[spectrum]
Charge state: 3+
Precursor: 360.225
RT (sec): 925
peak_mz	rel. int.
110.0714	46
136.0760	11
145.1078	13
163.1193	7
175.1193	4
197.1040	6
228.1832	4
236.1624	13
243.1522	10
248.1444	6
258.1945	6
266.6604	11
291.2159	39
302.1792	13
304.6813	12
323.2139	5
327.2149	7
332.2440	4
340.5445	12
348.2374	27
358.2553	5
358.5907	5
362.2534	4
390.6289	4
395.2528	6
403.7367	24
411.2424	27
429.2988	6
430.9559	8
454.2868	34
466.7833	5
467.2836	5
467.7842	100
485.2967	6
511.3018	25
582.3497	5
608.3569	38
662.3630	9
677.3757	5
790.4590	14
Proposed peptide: (+144.10)-IGRPGYK(+144.10)
Conf.: strong
Mods: an iTRAQ 4-plex tag on the N-terminus and an iTRAQ 4-plex tag on K7; Molecular formula: C44[13C]6H83N13[15N]2O11; Calculated monoisotopic mass: 1077.6538 Da; Intensity explained: 29%; Cleavages seen: 4 of 6; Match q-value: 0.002; Protein match: Splicing factor 3A subunit 2 (SF3A2, Q15428); Residues: 112-118; Measured neutral mass: 1077.653 Da
Matched peaks: y1 at 291.2159; y3 at 511.3018; y4 at 608.3569; y4^2 at 304.6813; y6^2 at 411.2424; b1 at 258.1945; b3^2 at 236.1624; imm. Y at 136.0760

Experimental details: Source organism: Homo sapiens. Recorded for this sample: strain: HCT116; material: cells; health: colorectal cancer; itraq mix: metastatic clone (116, 117) vs non-metastatic parent clone (114, 115). Digestion enzyme: trypsin. Source instrument: LTQ Orbitrap Velos.